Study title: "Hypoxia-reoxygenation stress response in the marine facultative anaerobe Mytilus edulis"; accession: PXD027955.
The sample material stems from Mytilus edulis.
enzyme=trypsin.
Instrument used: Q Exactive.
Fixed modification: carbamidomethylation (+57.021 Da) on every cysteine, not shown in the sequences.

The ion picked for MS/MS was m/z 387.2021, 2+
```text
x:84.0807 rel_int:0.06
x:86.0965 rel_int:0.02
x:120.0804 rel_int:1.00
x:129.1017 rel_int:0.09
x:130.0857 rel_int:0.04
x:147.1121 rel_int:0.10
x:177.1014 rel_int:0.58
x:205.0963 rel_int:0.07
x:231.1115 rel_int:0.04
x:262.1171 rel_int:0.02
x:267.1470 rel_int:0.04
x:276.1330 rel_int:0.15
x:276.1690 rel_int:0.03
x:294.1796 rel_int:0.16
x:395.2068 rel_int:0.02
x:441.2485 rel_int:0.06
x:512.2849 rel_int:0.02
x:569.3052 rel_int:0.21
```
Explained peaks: 147.1121 -> y1 | 294.1796 -> y2 | 441.2485 -> y3 | 512.2849 -> y4 | 569.3052 -> y5 | 205.0963 -> b2 | 262.1171 -> b3 | 129.1017 -> y1-H2O | 130.0857 -> y1-NH3 | 276.1690 -> y2-H2O | 177.1014 -> a2 | 276.1330 -> int(FGA) | 84.0807 -> Imm-K-NH3 | 120.0804 -> Imm-F
Best hit: GFGAFFK, confident, 99%
Formula: C40H52N8O8 | Monoisotopic mass: 772.3908 Da | Error: -1.5 ppm | Share of listed intensity explained: 95% | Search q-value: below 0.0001 | Protein: IRS-type PTB domain-containing protein (MEDL_20994, A0A8S3RFC9)